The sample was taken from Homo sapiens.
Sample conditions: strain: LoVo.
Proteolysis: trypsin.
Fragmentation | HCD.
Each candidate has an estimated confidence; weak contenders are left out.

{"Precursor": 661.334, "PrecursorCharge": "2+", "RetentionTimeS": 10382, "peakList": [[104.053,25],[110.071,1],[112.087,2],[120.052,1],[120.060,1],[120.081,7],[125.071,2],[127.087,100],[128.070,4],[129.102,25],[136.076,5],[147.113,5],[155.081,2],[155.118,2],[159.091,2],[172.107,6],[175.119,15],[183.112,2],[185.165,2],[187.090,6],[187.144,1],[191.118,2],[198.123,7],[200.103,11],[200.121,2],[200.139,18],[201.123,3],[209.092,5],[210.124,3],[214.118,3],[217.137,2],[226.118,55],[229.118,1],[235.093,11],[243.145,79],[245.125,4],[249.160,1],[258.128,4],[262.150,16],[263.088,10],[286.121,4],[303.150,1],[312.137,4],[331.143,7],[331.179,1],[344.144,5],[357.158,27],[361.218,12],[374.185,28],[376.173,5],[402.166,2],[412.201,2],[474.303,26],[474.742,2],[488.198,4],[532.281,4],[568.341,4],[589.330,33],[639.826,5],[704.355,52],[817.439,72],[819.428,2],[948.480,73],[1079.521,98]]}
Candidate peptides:
1) (carb)-AKMMLDDIVSR | 0.99
Calculated mass: 1320.6530 Da; Matched intensity: 71%; Bond coverage: 9 of 10; Observed mass: 1320.653 Da; Order taken from the database: A1-K2
Identified fragments:
y9 1079.521
b2 243.145
y8 948.480
y7 817.439
b2-NH3 226.118
y6 704.355
y5 589.330
b3 374.185
b3-NH3 357.158
y4 474.303
immonium M 104.053
y2 262.150
y1 175.119
y3 361.218
int. MM-CO 235.093
int. MM 263.088
int. MML 376.173
int. LDD 344.144
b4-NH3 488.198
y2-NH3 245.125
int. LD-CO 201.123
immonium R-NH3 112.087
y8 2+ 474.742
int. LD 229.118